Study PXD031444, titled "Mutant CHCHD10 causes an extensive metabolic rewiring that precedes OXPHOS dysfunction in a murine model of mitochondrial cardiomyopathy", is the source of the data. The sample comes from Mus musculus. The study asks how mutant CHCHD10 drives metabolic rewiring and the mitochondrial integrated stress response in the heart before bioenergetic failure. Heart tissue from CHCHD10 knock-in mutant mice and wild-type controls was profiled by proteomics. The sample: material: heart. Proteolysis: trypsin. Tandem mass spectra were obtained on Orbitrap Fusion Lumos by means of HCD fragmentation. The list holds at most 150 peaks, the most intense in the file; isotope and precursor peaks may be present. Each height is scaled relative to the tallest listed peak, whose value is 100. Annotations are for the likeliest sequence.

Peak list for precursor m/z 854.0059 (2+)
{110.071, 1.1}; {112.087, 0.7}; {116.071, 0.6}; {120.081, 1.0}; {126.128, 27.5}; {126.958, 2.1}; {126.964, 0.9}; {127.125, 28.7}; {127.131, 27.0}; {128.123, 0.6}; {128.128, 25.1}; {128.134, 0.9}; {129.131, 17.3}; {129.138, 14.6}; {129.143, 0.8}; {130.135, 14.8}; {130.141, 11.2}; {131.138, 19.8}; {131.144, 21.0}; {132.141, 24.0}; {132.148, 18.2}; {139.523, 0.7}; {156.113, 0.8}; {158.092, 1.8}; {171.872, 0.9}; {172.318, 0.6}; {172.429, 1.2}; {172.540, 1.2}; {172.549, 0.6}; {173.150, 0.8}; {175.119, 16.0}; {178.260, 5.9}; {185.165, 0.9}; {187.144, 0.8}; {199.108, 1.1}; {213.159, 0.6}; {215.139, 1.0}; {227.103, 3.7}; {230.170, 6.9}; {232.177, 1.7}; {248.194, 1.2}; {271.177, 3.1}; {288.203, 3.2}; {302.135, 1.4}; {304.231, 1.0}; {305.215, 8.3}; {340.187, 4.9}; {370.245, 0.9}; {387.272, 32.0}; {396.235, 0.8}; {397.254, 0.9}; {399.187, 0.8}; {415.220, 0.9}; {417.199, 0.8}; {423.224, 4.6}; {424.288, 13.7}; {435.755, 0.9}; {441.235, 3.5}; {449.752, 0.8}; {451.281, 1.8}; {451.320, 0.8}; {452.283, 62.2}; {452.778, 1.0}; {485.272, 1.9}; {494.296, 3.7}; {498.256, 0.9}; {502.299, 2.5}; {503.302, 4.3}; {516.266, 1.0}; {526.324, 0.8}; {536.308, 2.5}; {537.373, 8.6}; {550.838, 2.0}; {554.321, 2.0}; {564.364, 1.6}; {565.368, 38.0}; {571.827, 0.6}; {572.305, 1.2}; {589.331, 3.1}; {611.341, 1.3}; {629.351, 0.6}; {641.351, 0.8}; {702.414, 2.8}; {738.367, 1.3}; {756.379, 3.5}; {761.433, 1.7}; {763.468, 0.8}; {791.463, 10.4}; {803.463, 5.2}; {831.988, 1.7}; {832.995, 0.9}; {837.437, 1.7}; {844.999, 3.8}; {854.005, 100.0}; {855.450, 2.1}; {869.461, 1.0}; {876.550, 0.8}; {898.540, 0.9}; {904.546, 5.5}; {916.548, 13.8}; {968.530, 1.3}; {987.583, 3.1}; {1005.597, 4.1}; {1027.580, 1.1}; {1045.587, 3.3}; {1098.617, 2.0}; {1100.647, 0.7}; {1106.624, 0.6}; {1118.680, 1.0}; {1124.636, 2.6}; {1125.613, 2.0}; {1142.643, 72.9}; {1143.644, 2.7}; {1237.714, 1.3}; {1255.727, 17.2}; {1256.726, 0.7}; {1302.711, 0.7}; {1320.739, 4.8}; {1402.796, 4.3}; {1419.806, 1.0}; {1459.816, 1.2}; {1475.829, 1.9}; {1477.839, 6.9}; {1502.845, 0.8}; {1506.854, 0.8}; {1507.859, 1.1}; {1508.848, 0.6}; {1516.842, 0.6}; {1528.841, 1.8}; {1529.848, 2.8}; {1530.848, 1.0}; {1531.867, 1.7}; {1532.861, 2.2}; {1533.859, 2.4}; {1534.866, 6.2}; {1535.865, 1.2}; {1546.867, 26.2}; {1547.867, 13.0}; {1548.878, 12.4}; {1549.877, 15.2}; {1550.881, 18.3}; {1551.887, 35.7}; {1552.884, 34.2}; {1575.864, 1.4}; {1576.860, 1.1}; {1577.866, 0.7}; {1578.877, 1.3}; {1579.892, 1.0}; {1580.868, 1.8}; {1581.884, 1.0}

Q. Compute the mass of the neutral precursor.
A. M = (m/z − 1.00728) × 2 = 1705.997 Da.

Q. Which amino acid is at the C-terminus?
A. R, that is, arginine.

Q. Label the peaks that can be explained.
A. 175.119 y1, 288.203 y2, 387.272 y3, 502.299 y4, 589.331 y5, 702.414 y6, 803.463 y7, 916.548 y8, 1045.587 y9, 1142.643 y10, 571.827 y10²⁺, 1255.727 y11, 452.283 b1, 565.368 b2, 791.463 b4, 904.546 b5, 1005.597 b6, 1118.680 b7, 1320.739 b9, 1419.806 b10, 158.092 y1-NH3, 271.177 y2-NH3, 370.245 y3-NH3, 485.272 y4-NH3, 572.305 y5-NH3, 898.540 y8-H2O, 1027.580 y9-H2O, 1124.636 y10-H2O, 1125.613 y10-NH3, 1237.714 y11-H2O, 987.583 b6-H2O, 424.288 a1, 537.373 a2, 763.468 a4, 876.550 a5, 844.999 precursor-H2O²⁺, 854.005 precursor²⁺, 185.165 internal-VL-CO, 187.144 internal-IT-CO, 199.108 internal-PE-CO, 213.159 internal-VL, 215.139 internal-IT, 227.103 internal-PE, 302.135 internal-SDV, 340.187 internal-IPE, 415.220 internal-ISDV, 417.199 internal-TISD, 441.235 internal-PEIT, 554.321 internal-PEITI, 641.351 internal-PEITIS, 112.087 R-NH3 immonium, 120.081 F immonium, 305.215 tag ion, 126.128 reporter ion, 127.125 reporter ion, 127.131 reporter ion, 128.123 reporter ion, 128.128 reporter ion, 128.134 reporter ion, 129.131 reporter ion, 129.138 reporter ion, 129.143 reporter ion, 130.135 reporter ion, 130.141 reporter ion, 131.138 reporter ion, 131.144 reporter ion, 132.141 reporter ion, 132.148 reporter ion, 1143.644 y10 M+1, 1256.726 y11 M+1

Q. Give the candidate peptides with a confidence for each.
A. [TMTpro]-FIPEITISDVLR
Est. probability: 99%